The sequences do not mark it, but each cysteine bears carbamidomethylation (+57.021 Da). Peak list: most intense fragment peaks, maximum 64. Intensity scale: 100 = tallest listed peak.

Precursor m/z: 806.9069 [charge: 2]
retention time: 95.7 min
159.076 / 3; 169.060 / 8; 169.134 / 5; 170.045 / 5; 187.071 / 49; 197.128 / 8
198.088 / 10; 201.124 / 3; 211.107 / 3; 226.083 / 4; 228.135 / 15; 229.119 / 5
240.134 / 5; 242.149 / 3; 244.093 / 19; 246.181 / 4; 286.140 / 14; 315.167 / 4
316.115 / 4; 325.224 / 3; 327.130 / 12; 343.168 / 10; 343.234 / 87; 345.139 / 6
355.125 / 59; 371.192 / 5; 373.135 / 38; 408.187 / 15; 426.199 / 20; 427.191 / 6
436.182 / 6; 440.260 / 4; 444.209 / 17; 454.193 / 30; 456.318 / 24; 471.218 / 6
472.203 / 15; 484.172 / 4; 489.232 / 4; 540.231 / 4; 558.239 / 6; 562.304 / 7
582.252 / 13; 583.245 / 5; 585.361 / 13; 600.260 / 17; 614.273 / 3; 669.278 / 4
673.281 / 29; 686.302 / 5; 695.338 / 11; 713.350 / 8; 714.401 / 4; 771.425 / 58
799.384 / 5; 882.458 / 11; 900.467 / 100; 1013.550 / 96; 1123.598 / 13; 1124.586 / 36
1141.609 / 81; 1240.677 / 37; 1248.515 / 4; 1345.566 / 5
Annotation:
246.18 y2
343.23 y3
456.32 y4
585.36 y5
714.40 y6
771.43 y7
900.47 y8
1013.55 y9
1141.61 y10
1240.68 y11
187.07 b2
244.09 b3
373.14 b4
472.20 b5
600.26 b6
713.35 b7
325.22 y3-H2O
882.46 y8-H2O
1123.60 y10-H2O
1124.59 y10-NH3
562.30 y10-H2O^2
169.06 b2-H2O
226.08 b3-H2O
355.13 b4-H2O
454.19 b5-H2O
582.25 b6-H2O
695.34 b7-H2O
159.08 a2
345.14 a4
444.21 a5
169.13 PV-CO internal
197.13 PV internal
201.12 EV-CO internal
211.11 EV-H2O internal
228.14 VQ internal
229.12 EV internal
242.15 QI internal
286.14 GEV internal
316.12 EGE internal
371.19 QIE internal
Match: EGGEVQIEGEELPVK
Estimated probability: 0.99
Alternatives: none close
PTMs: none
Chemical formula: C69H113N17O27
Bonds covered: 12 of 14
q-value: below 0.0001
Protein: Isoleucine--tRNA ligase (ileS, O66651)
Measured neutral mass: 1611.799 Da

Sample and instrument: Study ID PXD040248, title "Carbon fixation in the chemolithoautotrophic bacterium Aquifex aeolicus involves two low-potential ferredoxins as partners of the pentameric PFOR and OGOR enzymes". Taxon: Aquifex aeolicus. Conditions of this sample: strain: VF5; material: cells; medium: SME mineral medium with thiosulfate under H2/CO2; time: late exponential phase; extract: total protein extract (5% SDS), S-Trap digestion. Digested with trypsin. Mass spectrometer Q Exactive, fragmentation HCD.